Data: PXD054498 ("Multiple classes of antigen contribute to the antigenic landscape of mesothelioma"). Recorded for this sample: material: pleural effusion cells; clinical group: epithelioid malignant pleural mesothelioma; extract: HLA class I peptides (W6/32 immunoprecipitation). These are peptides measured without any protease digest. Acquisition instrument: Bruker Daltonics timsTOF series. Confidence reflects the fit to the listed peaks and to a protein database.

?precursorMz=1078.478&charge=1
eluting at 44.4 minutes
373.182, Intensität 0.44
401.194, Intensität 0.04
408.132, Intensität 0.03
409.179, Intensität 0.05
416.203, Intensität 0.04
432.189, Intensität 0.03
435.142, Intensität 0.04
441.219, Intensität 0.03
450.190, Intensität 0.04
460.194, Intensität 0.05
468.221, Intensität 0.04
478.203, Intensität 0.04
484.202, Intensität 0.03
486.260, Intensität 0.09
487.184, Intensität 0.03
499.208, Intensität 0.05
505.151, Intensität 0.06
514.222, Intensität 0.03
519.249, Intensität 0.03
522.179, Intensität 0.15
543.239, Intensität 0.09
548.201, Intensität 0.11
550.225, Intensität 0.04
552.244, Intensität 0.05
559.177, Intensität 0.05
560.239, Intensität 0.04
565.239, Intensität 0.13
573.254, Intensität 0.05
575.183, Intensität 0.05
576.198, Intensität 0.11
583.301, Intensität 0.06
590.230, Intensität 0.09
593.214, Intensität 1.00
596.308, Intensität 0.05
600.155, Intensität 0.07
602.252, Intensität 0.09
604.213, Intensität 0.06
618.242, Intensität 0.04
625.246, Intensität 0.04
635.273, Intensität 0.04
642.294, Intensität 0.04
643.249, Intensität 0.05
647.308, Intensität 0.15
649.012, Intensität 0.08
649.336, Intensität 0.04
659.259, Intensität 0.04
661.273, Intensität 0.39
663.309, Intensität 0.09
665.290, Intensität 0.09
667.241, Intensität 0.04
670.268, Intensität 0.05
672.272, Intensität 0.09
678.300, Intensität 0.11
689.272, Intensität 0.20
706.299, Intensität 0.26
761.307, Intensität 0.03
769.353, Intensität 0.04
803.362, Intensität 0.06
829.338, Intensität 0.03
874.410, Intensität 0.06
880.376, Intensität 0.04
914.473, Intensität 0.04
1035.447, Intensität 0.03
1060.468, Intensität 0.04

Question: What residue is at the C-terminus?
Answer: The residue is tryptophan (W).

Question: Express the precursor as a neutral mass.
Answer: First m/z − 1.00728, then × 1: 1077.471 Da.

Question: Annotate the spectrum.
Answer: {"b5": 593.214, "y3": 373.182, "b6": 706.299, "b6-NH3": 689.272, "b4": 522.179, "a6": 678.300, "b5-NH3": 576.198, "y4": 486.260, "b4-NH3": 505.151, "b7": 803.362, "b8": 874.410, "b5-H2O": 575.183, "parent-H2O": 1060.468, "b3": 408.132}

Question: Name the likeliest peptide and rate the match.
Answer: {"DEYNALPAW": "99%"}

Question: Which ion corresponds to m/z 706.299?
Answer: The identity of the m/z 706.299 peak is b6: the first 6 residues (DEYNAL), charge 1+.

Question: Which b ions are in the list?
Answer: b3, b4, b5, b6, b7 and b8.

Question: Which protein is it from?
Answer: Supervillin (SVIL, O95425), residues 2194 to 2202.

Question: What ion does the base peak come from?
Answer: For m/z 593.214, the assignment is b5: the first 5 residues (DEYNA), charge 1+.